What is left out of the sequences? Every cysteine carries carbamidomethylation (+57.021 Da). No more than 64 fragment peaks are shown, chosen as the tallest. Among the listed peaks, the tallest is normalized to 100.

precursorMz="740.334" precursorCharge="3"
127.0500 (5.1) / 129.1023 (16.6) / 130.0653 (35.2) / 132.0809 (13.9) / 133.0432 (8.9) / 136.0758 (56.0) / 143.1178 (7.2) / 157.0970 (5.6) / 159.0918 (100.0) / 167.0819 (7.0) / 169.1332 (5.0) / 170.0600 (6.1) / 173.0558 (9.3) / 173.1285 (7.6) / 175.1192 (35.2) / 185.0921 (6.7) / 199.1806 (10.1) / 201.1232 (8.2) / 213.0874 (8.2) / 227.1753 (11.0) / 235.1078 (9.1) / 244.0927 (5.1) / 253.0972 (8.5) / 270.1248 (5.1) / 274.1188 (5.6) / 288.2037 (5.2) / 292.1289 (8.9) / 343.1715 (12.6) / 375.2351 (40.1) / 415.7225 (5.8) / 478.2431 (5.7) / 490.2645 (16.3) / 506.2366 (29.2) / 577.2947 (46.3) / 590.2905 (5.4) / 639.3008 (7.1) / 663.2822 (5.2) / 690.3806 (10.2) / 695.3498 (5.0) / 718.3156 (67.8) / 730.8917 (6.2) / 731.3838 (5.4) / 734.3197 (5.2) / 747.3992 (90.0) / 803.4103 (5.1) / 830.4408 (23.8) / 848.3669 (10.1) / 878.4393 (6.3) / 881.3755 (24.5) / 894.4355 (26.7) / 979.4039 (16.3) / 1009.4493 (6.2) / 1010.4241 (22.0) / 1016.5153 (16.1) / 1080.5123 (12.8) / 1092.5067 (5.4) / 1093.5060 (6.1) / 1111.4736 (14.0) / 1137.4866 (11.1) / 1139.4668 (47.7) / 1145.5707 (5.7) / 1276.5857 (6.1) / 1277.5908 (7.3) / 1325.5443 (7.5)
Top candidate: RGEYPDYQ[+0.9840]Q[+0.9840]WM[+15.9949]GLSDSIR
Match probability: 99%
Alternatives: none in contention
Formula: C96H139N25O34S
Monoisotopic mass: 2217.9637 Da
Backbone bonds with an ion: 14 of 17
Marked peaks:
127.0500 (5.1) <?> / 129.1023 (16.6) <?> / 130.0653 (35.2) <?> / 132.0809 (13.9) <?> / 133.0432 (8.9) <?> / 136.0758 (56.0) <imm. Y> / 143.1178 (7.2) <?> / 157.0970 (5.6) <?> / 159.0918 (100.0) <imm. W> / 167.0819 (7.0) <?> / 169.1332 (5.0) <?> / 170.0600 (6.1) <?> / 173.0558 (9.3) <?> / 173.1285 (7.6) <internal-LS-CO> / 175.1192 (35.2) <y1> / 185.0921 (6.7) <internal-PD-CO> / 199.1806 (10.1) <?> / 201.1232 (8.2) <internal-LS> / 213.0874 (8.2) <internal-PD> / 227.1753 (11.0) <?> / 235.1078 (9.1) <?> / 244.0927 (5.1) <?> / 253.0972 (8.5) <?> / 270.1248 (5.1) <?> / 274.1188 (5.6) <?> / 288.2037 (5.2) <y2> / 292.1289 (8.9) <?> / 343.1715 (12.6) <b3> / 375.2351 (40.1) <y3> / 415.7225 (5.8) <?> / 478.2431 (5.7) <a4> / 490.2645 (16.3) <y4> / 506.2366 (29.2) <b4> / 577.2947 (46.3) <y5> / 590.2905 (5.4) <?> / 639.3008 (7.1) <?> / 663.2822 (5.2) <b10^2+> / 690.3806 (10.2) <y6> / 695.3498 (5.0) <?> / 718.3156 (67.8) <b6> / 730.8917 (6.2) <?> / 731.3838 (5.4) <?> / 734.3197 (5.2) <precursor-H2O^3+> / 747.3992 (90.0) <y7> / 803.4103 (5.1) <?> / 830.4408 (23.8) <y8-CH4SO> / 848.3669 (10.1) <y14-H2O^2+> / 878.4393 (6.3) <?> / 881.3755 (24.5) <b7> / 894.4355 (26.7) <y8> / 979.4039 (16.3) <?> / 1009.4493 (6.2) <?> / 1010.4241 (22.0) <b8> / 1016.5153 (16.1) <y9-CH4SO> / 1080.5123 (12.8) <y9> / 1092.5067 (5.4) <?> / 1093.5060 (6.1) <?> / 1111.4736 (14.0) <a9> / 1137.4866 (11.1) <?> / 1139.4668 (47.7) <b9> / 1145.5707 (5.7) <?> / 1276.5857 (6.1) <?> / 1277.5908 (7.3) <?> / 1325.5443 (7.5) <b10>

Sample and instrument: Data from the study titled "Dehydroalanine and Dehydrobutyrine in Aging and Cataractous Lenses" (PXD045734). Organism(s): Homo sapiens. The protein sample was treated with trypsin for digestion. The peptide ions were fragmented by HCD; the mass spectrometer was Q Exactive.